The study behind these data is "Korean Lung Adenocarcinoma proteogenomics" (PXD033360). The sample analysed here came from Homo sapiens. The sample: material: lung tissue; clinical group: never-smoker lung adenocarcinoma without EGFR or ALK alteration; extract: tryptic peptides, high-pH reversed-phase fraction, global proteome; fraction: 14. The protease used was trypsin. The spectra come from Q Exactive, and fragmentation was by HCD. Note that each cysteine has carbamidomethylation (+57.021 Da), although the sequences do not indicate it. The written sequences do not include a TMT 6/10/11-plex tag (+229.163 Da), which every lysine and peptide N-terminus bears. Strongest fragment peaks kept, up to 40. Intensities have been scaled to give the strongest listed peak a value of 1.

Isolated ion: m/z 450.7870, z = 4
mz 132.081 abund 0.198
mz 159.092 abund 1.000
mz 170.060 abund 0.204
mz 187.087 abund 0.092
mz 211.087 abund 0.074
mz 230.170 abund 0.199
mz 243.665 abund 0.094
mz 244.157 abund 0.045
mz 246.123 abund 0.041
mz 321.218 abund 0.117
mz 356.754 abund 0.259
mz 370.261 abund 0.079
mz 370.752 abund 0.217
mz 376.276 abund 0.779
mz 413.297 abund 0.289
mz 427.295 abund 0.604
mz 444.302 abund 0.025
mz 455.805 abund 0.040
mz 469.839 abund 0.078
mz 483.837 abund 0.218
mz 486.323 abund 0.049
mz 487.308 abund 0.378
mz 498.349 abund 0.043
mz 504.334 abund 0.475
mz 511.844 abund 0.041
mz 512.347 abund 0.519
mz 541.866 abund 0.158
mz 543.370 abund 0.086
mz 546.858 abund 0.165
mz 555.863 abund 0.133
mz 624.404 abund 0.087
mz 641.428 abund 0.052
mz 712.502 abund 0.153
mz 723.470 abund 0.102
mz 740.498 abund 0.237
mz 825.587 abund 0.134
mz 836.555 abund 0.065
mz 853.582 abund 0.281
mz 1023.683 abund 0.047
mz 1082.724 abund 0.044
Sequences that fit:
- RVVGVLLGSWQK - 0.99
Modifications: only the fixed ones | Elemental formula: C78[13C]8H144N20[15N]2O19 | Matched intensity: 77% | Cleavages seen: 8 of 11 | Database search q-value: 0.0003 | Protein: 26S proteasome non-ATPase regulatory subunit 7 (PSMD7, P51665) | Position in protein: 34-45 | Taxon: Homo sapiens | Neutral mass: 1799.119 Da | Residues whose order the peaks leave open: R1-G4
Assignments: 159.09 imm. W, 376.28 y1, 427.30 b6++, 512.35 b8++, 504.33 y2, 487.31 y2-NH3, 853.58 b6, 740.50 b5, 483.84 b7++, 370.75 b5++, 230.17 tag ion, 546.86 b9-H2O++, 712.50 a5, 825.59 a6, 555.86 b9++, 321.22 b4++, 723.47 b5-NH3, 624.40 b4-NH3, 836.56 b6-NH3, 641.43 b4, 486.32 y2-H2O, 1023.68 b8, 244.16 y2-NH3++